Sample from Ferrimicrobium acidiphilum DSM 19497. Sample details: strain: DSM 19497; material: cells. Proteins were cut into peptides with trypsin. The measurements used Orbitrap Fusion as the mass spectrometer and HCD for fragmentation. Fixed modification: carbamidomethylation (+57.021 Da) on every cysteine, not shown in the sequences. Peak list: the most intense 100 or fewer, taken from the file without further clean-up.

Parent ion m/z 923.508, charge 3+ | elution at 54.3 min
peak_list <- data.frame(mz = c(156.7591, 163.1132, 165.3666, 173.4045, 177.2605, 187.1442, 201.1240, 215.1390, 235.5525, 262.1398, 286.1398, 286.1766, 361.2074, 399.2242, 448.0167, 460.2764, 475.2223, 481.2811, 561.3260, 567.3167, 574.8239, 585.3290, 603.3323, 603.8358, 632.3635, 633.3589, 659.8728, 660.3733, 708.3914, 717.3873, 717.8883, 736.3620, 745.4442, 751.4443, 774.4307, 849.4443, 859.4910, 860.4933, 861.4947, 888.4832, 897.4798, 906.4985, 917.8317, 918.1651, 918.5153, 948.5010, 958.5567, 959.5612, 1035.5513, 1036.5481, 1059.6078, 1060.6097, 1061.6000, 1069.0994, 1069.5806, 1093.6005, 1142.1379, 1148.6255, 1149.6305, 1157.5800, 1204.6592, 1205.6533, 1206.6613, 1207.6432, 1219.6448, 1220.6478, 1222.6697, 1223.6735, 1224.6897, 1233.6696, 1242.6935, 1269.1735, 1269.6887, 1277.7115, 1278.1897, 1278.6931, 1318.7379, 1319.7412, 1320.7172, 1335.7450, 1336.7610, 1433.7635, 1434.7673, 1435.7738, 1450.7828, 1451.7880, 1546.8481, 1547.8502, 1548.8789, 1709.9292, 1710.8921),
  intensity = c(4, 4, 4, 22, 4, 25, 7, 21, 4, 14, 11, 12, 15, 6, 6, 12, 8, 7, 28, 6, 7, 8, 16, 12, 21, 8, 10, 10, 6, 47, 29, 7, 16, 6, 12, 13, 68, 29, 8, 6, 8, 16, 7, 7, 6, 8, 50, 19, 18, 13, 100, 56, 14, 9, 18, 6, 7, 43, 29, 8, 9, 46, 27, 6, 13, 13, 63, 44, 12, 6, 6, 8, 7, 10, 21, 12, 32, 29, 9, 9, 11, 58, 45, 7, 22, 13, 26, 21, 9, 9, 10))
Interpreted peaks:
262.14 → y2 +DK
361.21 → y3 +V
460.28 → y4 +V
561.33 → y5 +T
632.36 → y6 +A
745.44 → y7 +L
859.49 → y8 +N
958.56 → y9 +V
1059.61 → y10 +T
1222.67 → y11 +Y
1335.75 → y12 +L
1450.78 → y13 +D
1142.14 → y21²⁺
215.14 → b2 +TL
286.18 → b3 +A
585.33 → b6 +AEV
906.50 → b9 +IAH
1035.55 → b10 +E
1148.63 → b11 +L
574.82 → b11²⁺
1205.65 → b12 +G
603.33 → b12²⁺
1318.74 → b13 +L
659.87 → b13²⁺
1433.76 → b14 +D
717.39 → b14²⁺
1546.85 → b15 +L
1709.93 → b16 +Y
1204.66 → b23²⁺
1233.67 → y23-NH3²⁺
1269.17 → y24-NH3²⁺
567.32 → b6-H2O
751.44 → b8-H2O
187.14 → a2
917.83 → prec-NH3³⁺
201.12 → int TV
286.14 → int GLD
399.22 → int LGLD
603.84 → b12²⁺ 13C
660.37 → b13²⁺ 13C
717.89 → b14²⁺ 13C
860.49 → y8 13C
861.49 → y8 13C2
918.17 → prec-NH3³⁺ 13C
959.56 → y9 13C
1036.55 → b10 13C
1060.61 → y10 13C
1149.63 → b11 13C
1206.66 → b12 13C
1223.67 → y11 13C
1319.74 → b13 13C
1434.77 → b14 13C
1435.77 → b14 13C2
1451.79 → y13 13C
1547.85 → b15 13C
Match: TLAAEVIAHELGLDLYTVNLATVVDK - confident
Calculated monoisotopic mass: 2767.5008 Da; Share of listed intensity explained: 80%; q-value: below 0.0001; Measured neutral mass: 2767.502 Da; Residues whose order the peaks leave open: T1-L2, A4-E5, I7-H9, D25-K26